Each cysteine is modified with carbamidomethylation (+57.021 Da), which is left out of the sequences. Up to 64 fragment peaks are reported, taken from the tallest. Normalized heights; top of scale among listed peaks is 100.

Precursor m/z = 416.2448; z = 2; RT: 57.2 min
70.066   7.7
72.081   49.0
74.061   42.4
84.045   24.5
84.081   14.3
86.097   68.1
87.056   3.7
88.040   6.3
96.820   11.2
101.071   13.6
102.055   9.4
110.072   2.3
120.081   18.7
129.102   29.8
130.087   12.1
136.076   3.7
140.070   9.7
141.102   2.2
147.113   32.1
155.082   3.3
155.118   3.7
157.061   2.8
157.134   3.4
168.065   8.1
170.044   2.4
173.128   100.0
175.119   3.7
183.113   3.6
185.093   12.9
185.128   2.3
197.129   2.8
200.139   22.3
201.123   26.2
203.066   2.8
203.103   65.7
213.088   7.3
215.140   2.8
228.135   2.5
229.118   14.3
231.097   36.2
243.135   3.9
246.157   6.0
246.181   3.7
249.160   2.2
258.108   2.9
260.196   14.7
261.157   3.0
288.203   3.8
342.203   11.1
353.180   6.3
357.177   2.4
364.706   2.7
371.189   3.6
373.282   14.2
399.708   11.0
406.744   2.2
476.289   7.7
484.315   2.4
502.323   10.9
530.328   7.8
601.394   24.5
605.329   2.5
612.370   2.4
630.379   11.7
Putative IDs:
1. TEVELLK [99%]
Modifications: none
Molecular formula: C37H66N8O13
Precursor error: +0.1 ppm
Bond coverage: 5 of 6
Protein match: DNA-directed RNA polymerase subunit alpha (rpoA, P0A7Z6)
Order not fixed by the main ion series: T1-E2
Matched peaks: 72.081 imm V; 74.061 a1; 84.045 imm E-H2O; 84.081 imm K-NH3; 86.097 imm L/I; 102.055 imm E; 129.102 y1-H2O; 130.087 y1-NH3; 147.113 y1; 201.123 int. EV-CO; 203.103 a2; 213.088 b2-H2O; 215.140 int. EL-CO; 229.118 int. EV; 231.097 b2; 243.135 int. EL; 260.196 y2; 342.203 int. VEL; 373.282 y3; 484.315 y4-H2O; 502.323 y4; 601.394 y5

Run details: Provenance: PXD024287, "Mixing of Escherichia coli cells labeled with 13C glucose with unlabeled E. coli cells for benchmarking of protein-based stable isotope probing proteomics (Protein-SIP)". The sample under study is from Escherichia coli. Sample details: strain: K-12; material: cell pellet; medium: M9 minimal medium with glucose. Digestion: trypsin. Tandem mass spectra were obtained on Q Exactive Plus by means of HCD fragmentation.